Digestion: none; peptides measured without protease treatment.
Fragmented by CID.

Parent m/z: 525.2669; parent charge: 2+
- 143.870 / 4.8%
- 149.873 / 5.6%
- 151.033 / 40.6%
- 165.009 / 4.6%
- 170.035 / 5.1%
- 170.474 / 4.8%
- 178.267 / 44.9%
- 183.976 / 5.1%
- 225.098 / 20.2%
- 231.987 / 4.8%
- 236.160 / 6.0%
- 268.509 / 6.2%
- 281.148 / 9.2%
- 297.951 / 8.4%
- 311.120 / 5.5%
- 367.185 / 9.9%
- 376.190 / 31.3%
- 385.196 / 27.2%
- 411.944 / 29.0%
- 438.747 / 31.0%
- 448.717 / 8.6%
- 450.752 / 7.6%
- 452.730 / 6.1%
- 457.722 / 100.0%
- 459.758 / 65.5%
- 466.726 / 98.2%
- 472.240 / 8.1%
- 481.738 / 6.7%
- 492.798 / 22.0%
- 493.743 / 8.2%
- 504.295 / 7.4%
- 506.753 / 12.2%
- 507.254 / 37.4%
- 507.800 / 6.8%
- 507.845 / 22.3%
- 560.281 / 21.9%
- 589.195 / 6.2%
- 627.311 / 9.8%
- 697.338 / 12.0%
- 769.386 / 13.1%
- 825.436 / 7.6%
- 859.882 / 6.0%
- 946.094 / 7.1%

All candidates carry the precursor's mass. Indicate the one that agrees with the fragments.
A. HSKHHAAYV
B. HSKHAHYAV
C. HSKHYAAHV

HSKHHAAYV, labeled A.

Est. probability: 0.99
What each peak is:
mz,ion
225.098,b2
281.148,y2
376.190,b7-H2O 2+
385.196,b7 2+
457.722,b8-H2O 2+
466.726,b8 2+
472.240,b4-H2O
560.281,y5
627.311,b5
697.338,y6
769.386,b7
825.436,y7